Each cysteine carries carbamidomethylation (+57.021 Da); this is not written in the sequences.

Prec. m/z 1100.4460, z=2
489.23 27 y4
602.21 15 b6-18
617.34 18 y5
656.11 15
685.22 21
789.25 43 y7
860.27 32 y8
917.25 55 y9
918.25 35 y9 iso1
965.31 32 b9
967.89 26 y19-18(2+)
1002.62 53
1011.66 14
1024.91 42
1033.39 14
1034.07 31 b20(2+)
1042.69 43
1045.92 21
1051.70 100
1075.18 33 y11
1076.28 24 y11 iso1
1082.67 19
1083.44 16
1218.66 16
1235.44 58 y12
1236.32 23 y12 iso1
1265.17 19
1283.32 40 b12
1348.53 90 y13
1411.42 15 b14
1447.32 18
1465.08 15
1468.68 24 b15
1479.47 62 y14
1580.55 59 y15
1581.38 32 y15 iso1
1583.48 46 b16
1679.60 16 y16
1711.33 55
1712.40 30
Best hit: SCSGEVTMLCSAGAGDKPEED
P(correct): 99%
Could also be: -
Formula: C85H138N24O38S3 | Monoisotopic mass: 2198.8766 Da | Precursor error: +0.4 ppm | Matched intensity: 62% | Bonds covered: 13 of 20 | Source protein: PWWP domain-containing DNA repair factor 3A (Pwwp3a, Q6DID5) | Residues whose order the peaks leave open: S1-E5, S11-A12, P18-E20

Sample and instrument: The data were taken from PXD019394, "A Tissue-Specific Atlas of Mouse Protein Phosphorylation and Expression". Sample source (organism): Mus musculus. The sample: run type: fraction series; material: testis; extract: phosphopeptides, SCX-IMAC enrichment; fraction: 4. Digestion of the proteins employed trypsin. Recorded with CID fragmentation (instrument: LTQ Orbitrap). Fragment m/z values are accurate only to about 0.5.